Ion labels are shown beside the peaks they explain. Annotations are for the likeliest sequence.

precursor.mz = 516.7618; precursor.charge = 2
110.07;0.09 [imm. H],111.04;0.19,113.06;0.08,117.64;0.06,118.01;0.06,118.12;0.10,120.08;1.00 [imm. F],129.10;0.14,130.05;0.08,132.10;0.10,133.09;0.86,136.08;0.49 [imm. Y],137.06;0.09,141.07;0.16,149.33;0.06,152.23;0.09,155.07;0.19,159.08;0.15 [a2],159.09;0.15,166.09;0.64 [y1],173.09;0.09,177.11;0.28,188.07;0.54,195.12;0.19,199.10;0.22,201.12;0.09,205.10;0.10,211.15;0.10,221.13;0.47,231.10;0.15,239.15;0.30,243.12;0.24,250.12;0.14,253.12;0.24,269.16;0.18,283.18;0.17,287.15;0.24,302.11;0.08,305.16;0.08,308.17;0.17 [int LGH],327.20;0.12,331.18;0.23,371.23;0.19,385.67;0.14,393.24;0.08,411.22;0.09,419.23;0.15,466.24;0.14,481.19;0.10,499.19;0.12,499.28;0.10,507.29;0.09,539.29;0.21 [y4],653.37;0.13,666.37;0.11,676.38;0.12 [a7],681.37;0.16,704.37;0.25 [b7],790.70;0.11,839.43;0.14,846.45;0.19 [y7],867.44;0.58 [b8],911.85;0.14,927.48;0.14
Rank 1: GELGHPLYF
Reliability: 0.90
Also possible: n/a
Modified residues: none; Chemical formula: C50H69N11O13; Monoisotopic mass: 1031.5076 Da; Error: +1.4 ppm; Bond coverage: 4 of 8; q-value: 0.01; Protein match: 3-beta-hydroxysteroid-Delta(8),Delta(7)-isomerase (EBP, Q15125); Location: 177-185; Observed mass: 1031.509 Da

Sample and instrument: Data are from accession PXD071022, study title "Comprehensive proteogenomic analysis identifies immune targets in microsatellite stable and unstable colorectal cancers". Sampled organism(s): Homo sapiens. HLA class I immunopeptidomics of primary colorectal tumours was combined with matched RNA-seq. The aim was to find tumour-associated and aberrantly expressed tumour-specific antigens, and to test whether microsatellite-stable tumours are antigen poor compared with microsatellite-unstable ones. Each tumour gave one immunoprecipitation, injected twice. Recorded for this sample: material: primary tumor tissue (sigmoid colon); clinical group: colon adenocarcinoma; extract: HLA class I peptides (W6/32 immunoprecipitation). Digestion enzyme: none used. Recorded on Orbitrap Ascend.